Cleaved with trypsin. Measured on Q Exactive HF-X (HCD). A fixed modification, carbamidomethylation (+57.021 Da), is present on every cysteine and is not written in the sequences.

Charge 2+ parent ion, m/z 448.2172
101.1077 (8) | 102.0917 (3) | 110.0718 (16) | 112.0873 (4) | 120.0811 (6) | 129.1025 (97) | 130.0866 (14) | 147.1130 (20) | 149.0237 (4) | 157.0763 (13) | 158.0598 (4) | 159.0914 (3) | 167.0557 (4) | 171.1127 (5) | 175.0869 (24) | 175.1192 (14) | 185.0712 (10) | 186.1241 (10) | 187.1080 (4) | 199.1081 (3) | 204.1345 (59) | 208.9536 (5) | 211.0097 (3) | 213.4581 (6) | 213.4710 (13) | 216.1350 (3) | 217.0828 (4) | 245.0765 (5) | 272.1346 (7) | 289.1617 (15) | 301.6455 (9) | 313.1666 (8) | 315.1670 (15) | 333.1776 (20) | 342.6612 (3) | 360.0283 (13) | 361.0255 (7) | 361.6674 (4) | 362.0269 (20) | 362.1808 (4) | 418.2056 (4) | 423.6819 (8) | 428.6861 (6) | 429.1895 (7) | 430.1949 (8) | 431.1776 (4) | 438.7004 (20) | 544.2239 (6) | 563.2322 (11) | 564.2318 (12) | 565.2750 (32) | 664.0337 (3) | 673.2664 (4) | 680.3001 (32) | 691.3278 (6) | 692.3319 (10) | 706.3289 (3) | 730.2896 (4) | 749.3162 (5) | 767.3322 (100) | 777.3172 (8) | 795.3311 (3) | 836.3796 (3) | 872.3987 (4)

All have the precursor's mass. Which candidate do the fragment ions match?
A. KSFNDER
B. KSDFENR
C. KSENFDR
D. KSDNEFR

The answer is B, KSDFENR. Matching the b and y ions to the spectrum gives 4 for A, 7 for B, 4 for C and 5 for D.

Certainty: 99%
Assignments:
101.11: a(1)
112.09: imm R-NH3
120.08: imm F
175.12: y(1)
199.11: b(2)-NH3
216.14: b(2)
272.13: y(2)-NH3
289.16: y(2)
418.21: y(3)
565.28: y(4)
680.30: y(5)
749.32: y(6)-H2O
767.33: y(6)